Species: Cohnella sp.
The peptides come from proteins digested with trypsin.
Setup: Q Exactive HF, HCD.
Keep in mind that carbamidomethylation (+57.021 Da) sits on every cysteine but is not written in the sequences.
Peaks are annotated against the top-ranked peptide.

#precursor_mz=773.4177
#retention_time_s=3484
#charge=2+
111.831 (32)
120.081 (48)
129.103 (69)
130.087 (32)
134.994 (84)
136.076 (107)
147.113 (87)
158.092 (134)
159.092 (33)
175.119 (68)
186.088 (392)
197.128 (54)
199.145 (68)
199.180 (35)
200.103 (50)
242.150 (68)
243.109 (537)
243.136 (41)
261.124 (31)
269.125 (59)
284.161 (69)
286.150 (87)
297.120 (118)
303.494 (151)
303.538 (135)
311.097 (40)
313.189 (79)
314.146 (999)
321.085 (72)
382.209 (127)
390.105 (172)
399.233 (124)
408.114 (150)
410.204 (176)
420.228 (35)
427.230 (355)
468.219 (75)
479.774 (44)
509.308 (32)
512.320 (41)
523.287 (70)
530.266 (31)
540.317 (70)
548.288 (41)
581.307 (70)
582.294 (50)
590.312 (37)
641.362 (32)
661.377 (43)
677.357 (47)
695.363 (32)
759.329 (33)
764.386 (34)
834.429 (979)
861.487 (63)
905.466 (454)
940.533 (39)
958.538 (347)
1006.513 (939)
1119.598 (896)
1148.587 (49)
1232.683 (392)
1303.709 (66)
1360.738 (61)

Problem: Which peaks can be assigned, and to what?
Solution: 314.146 is b4, 834.429 is y7, 1006.513 is y9, 1119.598 is y10, 243.109 is b3, 905.466 is y8, 186.088 is b2, 1232.683 is y11, 427.230 is b5, 410.204 is b5-NH3, 158.092 is a2, 399.233 is a5, 297.120 is b4-NH3, 286.150 is a4, 313.189 is internal-AGAI, 540.317 is b6, 523.287 is b6-NH3, 242.150 is internal-GAI, 175.119 is y1, 1303.709 is y12, 1360.738 is y13, 200.103 is internal-AGA, 120.081 is imm F, 512.320 is a6, 590.312 is y5, 641.362 is b7

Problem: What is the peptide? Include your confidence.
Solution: {"NAGAIITAPFGNIMR": 0.99}

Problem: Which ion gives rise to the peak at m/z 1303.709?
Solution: m/z 1303.709 represents y12, namely the last 12 residues (AIITAPFGNIMR), charge 1+.